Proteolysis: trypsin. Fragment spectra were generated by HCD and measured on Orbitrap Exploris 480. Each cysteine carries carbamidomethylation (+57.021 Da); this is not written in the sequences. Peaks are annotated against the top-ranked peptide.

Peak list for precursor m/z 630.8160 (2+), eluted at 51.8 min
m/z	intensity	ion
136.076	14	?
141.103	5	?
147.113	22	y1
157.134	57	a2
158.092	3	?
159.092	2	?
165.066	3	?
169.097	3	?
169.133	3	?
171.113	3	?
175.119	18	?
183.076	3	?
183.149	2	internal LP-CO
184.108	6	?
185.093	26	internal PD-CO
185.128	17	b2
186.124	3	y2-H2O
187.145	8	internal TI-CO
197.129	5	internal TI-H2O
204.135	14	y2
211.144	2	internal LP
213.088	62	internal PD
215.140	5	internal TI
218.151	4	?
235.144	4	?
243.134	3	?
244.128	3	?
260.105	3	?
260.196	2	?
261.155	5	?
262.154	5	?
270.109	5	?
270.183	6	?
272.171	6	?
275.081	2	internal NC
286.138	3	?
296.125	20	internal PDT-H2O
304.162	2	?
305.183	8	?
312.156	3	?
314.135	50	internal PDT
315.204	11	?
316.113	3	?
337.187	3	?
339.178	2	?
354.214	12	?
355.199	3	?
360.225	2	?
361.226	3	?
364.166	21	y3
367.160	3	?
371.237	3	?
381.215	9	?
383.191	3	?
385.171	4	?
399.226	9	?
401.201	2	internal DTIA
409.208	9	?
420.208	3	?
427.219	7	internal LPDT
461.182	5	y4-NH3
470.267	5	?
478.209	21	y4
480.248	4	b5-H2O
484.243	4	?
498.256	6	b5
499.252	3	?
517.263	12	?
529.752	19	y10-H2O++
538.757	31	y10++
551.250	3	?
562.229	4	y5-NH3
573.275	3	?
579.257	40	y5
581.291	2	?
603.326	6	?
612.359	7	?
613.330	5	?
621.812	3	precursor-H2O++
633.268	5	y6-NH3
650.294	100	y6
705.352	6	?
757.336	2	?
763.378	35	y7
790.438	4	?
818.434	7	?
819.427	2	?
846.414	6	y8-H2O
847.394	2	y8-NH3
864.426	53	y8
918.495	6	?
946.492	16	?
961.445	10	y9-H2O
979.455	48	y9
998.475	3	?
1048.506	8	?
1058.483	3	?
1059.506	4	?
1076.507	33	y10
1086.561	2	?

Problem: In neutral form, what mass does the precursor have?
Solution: It is 1259.617 Da, since (m/z − 1.00728) × 2 gives that value.

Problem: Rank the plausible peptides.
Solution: ALPDTIATNCGK (confident, 99%)

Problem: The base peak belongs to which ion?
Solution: You are looking at y6 at m/z 650.294, which corresponds to the last 6 residues (ATNCGK), charge 1+.

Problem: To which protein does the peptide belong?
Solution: Antennal-specific protein 3c (CSP7, Q3LB94), residues 60 to 71.

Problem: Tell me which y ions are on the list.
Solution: y1, y2, y3, y4, y5, y6, y7, y8, y9 and y10.